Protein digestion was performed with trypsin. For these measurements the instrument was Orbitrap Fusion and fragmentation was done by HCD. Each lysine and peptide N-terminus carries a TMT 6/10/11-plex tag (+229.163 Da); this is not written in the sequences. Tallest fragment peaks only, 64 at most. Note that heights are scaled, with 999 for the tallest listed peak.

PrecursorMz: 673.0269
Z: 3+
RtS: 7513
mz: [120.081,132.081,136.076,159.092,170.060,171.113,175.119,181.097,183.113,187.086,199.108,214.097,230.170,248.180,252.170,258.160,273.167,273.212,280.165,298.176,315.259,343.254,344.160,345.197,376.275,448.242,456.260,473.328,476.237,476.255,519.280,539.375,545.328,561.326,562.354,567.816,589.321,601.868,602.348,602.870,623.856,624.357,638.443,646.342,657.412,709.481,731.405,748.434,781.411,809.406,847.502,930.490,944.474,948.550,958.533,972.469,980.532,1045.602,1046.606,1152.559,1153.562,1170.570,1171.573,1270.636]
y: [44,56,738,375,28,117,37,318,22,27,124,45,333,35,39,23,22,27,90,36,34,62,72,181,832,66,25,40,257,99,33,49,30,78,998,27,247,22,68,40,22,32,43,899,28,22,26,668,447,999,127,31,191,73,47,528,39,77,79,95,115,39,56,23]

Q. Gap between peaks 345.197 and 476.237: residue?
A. For a gap of 131.040, the match is methionine (M), with residue mass 131.040.

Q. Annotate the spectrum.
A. y(1) 376.275; y(2) 562.354; y(3) 748.434; y(4) 847.502; y(5) 948.550; y(6) 1045.602; b(1) 345.197; b(2) 476.237; b(3) 589.321; b(4) 646.342; b(5) 809.406; b(6) 972.469; b(8) 1170.570; y(2)-17 545.328; y(2)-17(2+) 273.167; y(3)-17 731.405; b(8)-18 1152.559; a(2) 448.242; a(3) 561.326; a(5) 781.411; a(6) 944.474; internal-IG 171.113; internal-PT-18 181.097; internal-PT 199.108; internal-PTV-18 280.165; internal-PTV 298.176; imm(Y) 136.076; imm(W) 159.092; cleaved tag 230.170; y(6) M+1 1046.606; b(8)-18 M+1 1153.562; b(8) M+1 1171.573

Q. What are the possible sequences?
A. DMIGYYPTVWWK, 99%

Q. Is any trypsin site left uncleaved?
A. None present.

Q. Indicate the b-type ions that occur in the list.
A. b1, b2, b3, b4, b5, b6 and b8.